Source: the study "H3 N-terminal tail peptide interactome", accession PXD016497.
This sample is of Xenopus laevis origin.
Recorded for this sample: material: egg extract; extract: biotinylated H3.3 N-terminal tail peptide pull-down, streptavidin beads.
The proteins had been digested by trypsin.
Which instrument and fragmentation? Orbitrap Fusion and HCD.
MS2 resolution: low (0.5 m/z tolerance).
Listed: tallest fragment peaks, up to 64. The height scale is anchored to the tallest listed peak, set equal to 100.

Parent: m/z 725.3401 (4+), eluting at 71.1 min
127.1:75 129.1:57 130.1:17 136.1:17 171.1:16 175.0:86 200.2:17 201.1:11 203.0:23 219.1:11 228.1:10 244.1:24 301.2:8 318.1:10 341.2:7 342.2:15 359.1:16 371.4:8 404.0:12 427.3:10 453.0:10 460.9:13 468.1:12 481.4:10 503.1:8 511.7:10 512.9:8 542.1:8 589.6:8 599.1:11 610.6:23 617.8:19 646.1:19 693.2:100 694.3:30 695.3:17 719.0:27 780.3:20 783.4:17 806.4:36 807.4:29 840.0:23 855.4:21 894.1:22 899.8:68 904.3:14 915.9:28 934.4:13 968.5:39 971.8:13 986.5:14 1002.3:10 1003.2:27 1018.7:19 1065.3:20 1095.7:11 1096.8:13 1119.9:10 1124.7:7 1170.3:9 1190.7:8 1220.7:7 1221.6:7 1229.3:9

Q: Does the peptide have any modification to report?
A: Modifications to report: none.

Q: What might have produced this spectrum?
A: AMDQDFGVVKEEISDDNAKLPCFNGR, probability 98%

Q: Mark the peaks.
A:
  175.0 y1
  203.0 b2
  318.1 b3
  617.8 y11^2+
  646.1 y17^3+
  693.2 y6
  694.3 y6 iso1
  719.0 y13^2+
  780.3 y21^3+
  806.4 y7
  840.0 y15^2+
  899.8 y24^3+
  904.3 y16^2+
  934.4 y8
  968.5 y17^2+
  1220.7 b11

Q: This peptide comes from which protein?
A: Segment polarity protein dishevelled homolog DVL-2 isoform X1 (dvl2.L, A0A8J1MGW3), residues 48 to 73 (other genes whose proteins hold it: 3).

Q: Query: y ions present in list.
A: y1, y6, y7, y8, y11, y13, y15, y16, y17, y21 and y24.